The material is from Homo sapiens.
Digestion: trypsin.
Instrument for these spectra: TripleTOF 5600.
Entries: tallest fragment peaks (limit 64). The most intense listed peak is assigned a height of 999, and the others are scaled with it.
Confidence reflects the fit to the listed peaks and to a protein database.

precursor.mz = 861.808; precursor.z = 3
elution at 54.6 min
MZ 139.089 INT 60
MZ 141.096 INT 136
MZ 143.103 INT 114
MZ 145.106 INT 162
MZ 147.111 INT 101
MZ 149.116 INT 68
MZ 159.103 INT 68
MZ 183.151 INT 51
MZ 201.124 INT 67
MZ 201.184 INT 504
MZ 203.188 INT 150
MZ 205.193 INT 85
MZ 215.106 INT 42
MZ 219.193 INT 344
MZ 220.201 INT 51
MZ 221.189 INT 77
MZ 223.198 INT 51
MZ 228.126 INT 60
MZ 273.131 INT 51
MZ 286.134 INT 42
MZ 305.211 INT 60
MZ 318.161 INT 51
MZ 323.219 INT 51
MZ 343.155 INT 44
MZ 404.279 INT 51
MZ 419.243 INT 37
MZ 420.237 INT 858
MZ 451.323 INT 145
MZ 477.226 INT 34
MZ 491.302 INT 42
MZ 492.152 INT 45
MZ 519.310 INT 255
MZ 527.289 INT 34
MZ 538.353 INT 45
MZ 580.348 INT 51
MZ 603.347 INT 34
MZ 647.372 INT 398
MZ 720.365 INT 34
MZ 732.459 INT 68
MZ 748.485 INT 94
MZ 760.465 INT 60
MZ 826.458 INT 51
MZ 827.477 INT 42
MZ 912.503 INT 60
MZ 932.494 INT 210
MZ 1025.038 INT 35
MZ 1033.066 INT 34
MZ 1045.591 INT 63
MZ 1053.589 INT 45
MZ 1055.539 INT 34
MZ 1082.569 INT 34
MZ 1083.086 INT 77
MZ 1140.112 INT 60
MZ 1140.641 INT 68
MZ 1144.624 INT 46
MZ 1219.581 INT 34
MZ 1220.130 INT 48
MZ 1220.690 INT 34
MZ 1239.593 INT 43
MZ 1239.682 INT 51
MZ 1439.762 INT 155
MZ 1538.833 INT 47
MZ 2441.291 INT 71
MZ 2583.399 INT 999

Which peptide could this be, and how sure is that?
1. (+304.21)-DVQIGDIVTVGEC(+45.99)RPLSK(+304.21) (confidence 99%)

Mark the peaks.
451.323 [y1], 538.353 [y2], 748.485 [y4], 1053.589 [y6], 527.289 [y6++], 1439.762 [y10], 1538.833 [y11], 826.458 [y12++], 912.503 [y14++], 1033.066 [y16++], 420.237 [b1], 519.310 [b2], 647.372 [b3], 760.465 [b4], 932.494 [b6], 1045.591 [b7], 732.459 [a4], 305.211 [intact tag]

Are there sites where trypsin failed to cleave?
Missed sites: 0.

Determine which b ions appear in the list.
b1, b2, b3, b4, b6 and b7.